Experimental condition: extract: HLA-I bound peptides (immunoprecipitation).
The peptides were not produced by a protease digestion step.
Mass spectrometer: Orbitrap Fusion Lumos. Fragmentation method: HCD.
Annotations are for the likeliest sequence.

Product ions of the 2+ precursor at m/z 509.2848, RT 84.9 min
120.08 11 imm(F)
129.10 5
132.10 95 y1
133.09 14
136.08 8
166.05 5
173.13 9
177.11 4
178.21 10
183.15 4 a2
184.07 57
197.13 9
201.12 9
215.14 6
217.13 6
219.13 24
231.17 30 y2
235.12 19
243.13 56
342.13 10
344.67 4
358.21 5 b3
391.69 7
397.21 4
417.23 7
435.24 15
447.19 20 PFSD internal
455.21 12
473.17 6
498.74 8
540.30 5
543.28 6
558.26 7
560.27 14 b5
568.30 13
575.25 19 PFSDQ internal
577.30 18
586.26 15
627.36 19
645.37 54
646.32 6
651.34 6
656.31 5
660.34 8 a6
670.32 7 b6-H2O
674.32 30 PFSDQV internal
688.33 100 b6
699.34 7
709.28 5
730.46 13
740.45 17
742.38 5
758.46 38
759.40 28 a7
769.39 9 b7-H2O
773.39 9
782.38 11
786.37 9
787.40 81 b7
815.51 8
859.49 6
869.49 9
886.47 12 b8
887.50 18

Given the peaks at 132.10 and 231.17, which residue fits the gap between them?
Difference 99.07, in line with valine (V) (residue mass 99.07).

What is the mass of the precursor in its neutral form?
Neutral mass: 1016.555 Da; formula: (m/z − 1.00728) × 2.

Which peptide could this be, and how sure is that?
LPFSDQVVL 98%